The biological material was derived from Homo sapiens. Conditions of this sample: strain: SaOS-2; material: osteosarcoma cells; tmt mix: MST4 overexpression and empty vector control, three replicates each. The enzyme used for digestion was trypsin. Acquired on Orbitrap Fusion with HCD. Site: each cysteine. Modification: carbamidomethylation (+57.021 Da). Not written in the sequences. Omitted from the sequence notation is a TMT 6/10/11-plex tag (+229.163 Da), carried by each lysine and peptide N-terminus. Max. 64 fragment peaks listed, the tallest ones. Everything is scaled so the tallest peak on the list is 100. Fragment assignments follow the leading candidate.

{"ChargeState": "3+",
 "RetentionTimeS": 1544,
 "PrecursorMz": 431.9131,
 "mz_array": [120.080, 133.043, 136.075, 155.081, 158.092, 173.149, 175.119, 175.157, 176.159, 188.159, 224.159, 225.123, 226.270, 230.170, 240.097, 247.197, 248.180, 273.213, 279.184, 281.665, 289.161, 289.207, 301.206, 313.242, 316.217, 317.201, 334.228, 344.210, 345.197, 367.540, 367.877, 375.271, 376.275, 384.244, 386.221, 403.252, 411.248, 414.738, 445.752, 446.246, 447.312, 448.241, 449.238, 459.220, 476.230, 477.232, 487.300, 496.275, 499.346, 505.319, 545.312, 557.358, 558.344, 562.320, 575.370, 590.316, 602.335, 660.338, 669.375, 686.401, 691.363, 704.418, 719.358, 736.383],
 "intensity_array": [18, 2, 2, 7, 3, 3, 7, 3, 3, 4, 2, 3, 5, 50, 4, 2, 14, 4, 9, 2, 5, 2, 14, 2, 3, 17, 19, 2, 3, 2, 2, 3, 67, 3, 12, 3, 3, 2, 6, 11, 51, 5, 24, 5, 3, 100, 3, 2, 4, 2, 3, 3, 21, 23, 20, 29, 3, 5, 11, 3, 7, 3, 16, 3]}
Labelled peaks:
376.275  y1 +K
447.312  y2 +A
224.159  y2++
575.370  y3 +Q
704.418  y4 +E
317.201  b1 +S
477.232  b2 +C
590.316  b3 +L
719.358  b4 +E
557.358  y3-H2O
558.344  y3-NH3
686.401  y4-H2O
459.220  b2-H2O
289.207  a1
449.238  a2
562.320  a3
691.363  a4
133.043  C(cam) immonium
230.170  intact tag
Assignment: SCLEQAK, 99%
Modified residues: only the fixed ones
Mass error: +0.8 ppm
Matched intensity: 66%
Backbone bonds with an ion: 6 of 6
Observed mass: 1292.717 Da